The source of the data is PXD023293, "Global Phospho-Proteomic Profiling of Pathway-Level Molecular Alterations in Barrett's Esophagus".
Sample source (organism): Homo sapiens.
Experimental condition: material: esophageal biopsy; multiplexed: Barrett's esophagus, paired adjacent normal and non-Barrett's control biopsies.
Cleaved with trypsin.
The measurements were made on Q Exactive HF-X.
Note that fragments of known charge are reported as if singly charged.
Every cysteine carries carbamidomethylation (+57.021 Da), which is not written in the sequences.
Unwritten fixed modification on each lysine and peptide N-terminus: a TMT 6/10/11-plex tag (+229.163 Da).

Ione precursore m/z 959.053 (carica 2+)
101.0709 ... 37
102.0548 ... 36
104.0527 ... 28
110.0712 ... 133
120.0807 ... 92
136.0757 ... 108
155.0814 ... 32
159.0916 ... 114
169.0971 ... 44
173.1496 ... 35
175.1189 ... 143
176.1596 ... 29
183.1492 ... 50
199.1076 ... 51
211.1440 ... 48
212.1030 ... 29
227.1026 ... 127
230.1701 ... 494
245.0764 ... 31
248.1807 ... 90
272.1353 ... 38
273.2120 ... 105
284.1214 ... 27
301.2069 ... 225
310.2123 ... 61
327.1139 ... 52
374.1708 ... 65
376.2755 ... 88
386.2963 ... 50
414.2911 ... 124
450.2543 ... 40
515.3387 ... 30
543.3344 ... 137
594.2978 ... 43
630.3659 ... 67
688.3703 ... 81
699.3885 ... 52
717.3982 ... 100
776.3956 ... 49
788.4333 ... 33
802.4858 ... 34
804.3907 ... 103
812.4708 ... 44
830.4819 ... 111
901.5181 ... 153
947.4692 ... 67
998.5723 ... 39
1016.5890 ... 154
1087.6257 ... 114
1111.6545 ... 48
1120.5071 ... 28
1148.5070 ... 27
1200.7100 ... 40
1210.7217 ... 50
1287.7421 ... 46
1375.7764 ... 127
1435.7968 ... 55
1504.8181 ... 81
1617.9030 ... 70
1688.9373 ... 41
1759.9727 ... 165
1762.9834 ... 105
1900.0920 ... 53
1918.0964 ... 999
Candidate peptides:
* ALESSIAPIVIFASNR: 99%
Modified residues: only the fixed ones; Formula: C84[13C]4H146N21[15N]O25; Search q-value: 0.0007
Peak annotations:
101.0709 ... 37 none
102.0548 ... 36 E immonium
104.0527 ... 28 none
110.0712 ... 133 none
120.0807 ... 92 F immonium
136.0757 ... 108 none
155.0814 ... 32 none
159.0916 ... 114 none
169.0971 ... 44 none
173.1496 ... 35 none
175.1189 ... 143 y1
176.1596 ... 29 none
183.1492 ... 50 none
199.1076 ... 51 none
211.1440 ... 48 none
212.1030 ... 29 none
227.1026 ... 127 none
230.1701 ... 494 intact tag
245.0764 ... 31 none
248.1807 ... 90 none
272.1353 ... 38 y2-17
273.2120 ... 105 a1
284.1214 ... 27 none
301.2069 ... 225 b1
310.2123 ... 61 internal PIV
327.1139 ... 52 none
374.1708 ... 65 none
376.2755 ... 88 none
386.2963 ... 50 a2
414.2911 ... 124 b2
450.2543 ... 40 none
515.3387 ... 30 a3
543.3344 ... 137 b3
594.2978 ... 43 y5
630.3659 ... 67 b4
688.3703 ... 81 none
699.3885 ... 52 b5-18
717.3982 ... 100 b5
776.3956 ... 49 none
788.4333 ... 33 none
802.4858 ... 34 a6
804.3907 ... 103 none
812.4708 ... 44 b6-18
830.4819 ... 111 b6
901.5181 ... 153 b7
947.4692 ... 67 none
998.5723 ... 39 b8
1016.5890 ... 154 y9
1087.6257 ... 114 y10
1111.6545 ... 48 b9
1120.5071 ... 28 none
1148.5070 ... 27 none
1200.7100 ... 40 y11
1210.7217 ... 50 b10
1287.7421 ... 46 y12
1375.7764 ... 127 none
1435.7968 ... 55 none
1504.8181 ... 81 none
1617.9030 ... 70 none
1688.9373 ... 41 none
1759.9727 ... 165 none
1762.9834 ... 105 none
1900.0920 ... 53 none
1918.0964 ... 999 none